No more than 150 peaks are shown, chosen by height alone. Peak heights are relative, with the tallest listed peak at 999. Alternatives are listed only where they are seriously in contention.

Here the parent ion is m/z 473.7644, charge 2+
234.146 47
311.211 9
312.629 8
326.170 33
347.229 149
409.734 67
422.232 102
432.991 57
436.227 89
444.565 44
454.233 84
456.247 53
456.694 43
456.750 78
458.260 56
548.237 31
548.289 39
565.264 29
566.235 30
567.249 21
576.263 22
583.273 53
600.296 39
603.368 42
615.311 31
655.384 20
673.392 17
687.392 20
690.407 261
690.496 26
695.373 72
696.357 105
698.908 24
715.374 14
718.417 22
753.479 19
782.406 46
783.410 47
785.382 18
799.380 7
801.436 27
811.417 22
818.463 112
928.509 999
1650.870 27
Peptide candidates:
#1 QQK(+86.04)ELSK [90%]
Monoisotopic mass: 945.5131 Da
Matched intensity: 35%
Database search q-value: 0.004
Protein: DCC-interacting protein 13-alpha (Appl1, Q8K3H0)
Protein positions: 648-654
Organism: Mus musculus
Observed mass: 945.514 Da
Residues the ladder does not order: K3-E4, S6-K7
Annotation:
234.146 → y2
347.229 → y3
409.734 → y6 2+
454.233 → b3-NH3
458.260 → y4-H2O
583.273 → b4-NH3
600.296 → b4
690.407 → y5
695.373 → b5-H2O
696.357 → b5-NH3
782.406 → b6-H2O
801.436 → y6-NH3
818.463 → y6

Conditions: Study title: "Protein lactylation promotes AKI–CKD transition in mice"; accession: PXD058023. The sample under study is from Mus musculus. The sample: material: kidney. Enzyme: trypsin. For these measurements the instrument was timsTOF Pro. These are deconvoluted peaks, so an ion of higher charge, the precursor included, can appear at its 1+ m/z.